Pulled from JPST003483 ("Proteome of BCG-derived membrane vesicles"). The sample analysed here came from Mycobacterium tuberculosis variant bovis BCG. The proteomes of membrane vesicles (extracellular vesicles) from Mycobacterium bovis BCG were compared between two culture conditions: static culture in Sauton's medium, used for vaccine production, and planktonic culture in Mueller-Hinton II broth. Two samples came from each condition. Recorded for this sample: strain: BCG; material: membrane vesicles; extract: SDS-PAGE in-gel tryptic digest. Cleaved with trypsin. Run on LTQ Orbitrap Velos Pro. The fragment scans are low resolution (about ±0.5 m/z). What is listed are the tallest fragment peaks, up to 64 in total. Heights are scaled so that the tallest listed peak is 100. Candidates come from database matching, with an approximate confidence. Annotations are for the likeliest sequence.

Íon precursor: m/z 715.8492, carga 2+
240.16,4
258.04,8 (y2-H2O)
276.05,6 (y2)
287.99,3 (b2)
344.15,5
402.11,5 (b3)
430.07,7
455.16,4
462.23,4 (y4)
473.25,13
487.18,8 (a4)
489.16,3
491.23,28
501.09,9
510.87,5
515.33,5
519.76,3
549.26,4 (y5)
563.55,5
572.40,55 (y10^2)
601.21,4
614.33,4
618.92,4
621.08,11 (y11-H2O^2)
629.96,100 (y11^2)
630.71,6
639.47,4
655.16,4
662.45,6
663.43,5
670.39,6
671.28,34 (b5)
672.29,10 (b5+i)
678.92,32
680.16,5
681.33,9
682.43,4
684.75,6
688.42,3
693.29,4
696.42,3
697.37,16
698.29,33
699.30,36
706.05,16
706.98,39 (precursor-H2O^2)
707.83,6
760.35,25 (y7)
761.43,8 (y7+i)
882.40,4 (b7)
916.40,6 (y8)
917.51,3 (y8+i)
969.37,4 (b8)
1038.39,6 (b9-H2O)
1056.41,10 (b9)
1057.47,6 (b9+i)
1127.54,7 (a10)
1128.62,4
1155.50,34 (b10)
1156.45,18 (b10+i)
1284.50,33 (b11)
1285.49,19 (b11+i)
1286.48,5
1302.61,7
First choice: [Carbamidomethyl]-DDNLRPNSSVEK
Certainty: moderate
Other candidates: D[Carbamidomethyl]DNLRPNSSVEK - very low
Too few site-determining ions to place the modification firmly.
Precursor neutral mass: 1429.684 Da